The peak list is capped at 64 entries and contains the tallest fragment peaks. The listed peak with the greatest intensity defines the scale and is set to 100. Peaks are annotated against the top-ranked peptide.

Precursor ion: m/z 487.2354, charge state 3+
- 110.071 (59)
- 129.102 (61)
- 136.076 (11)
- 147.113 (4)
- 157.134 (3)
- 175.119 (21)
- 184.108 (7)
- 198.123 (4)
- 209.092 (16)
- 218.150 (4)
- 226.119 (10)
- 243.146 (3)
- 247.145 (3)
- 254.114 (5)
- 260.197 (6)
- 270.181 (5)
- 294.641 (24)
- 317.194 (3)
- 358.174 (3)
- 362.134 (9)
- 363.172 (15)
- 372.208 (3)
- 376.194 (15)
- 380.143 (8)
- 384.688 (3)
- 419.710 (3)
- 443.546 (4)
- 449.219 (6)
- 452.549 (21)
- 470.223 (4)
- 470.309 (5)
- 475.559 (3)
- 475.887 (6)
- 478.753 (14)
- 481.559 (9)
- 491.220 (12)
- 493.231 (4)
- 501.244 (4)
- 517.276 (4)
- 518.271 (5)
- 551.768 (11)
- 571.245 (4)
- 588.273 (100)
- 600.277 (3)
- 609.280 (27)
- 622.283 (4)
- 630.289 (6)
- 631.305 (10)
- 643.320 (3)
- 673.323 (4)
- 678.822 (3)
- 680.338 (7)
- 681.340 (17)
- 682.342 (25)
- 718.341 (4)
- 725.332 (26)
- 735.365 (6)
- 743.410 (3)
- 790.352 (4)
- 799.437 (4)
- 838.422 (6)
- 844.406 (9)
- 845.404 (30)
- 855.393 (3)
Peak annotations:
imm(H)	110.071
imm(Y)	136.076
y1	175.119
b2-17	226.119
b2	243.146
y5(2+)	294.641
b3	358.174
internal-DTY-18	362.134
y6(2+)	363.172
y3	376.194
internal-DTY	380.143
y7(2+)	419.710
y11(3+)	449.219
prec-17(3+)	481.559
y4	491.220
internal-DTYI	493.231
y8(2+)	501.244
y9(2+)	551.768
y5-17	571.245
y5	588.273
y10-18(2+)	600.277
y10(2+)	609.280
b5	622.283
y11(2+)	673.323
b6-17	718.341
y6	725.332
b6	735.365
y7	838.422
b7-17	855.393
Candidate: NKDTYIHPDNSR, probability 99%
Elemental formula: C61H94N20O22 | Mass error: -0.5 ppm | Matched intensity: 57% | Source protein: Sulfatase (Amuc_0451, B2UNH7) | Precursor neutral mass: 1458.684 Da | Residues whose order the peaks leave open: N10-S11

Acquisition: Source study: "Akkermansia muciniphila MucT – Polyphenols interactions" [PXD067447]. Source organism: Akkermansia muciniphila ATCC BAA-835. Conditions of this sample: strain: MucT (ATCC BAA-835); material: cells; medium: basal medium; treatment: vehicle control; time: 12 h. The peptides result from digestion with trypsin. Instrument: Orbitrap Exploris 480 (fragmentation by HCD).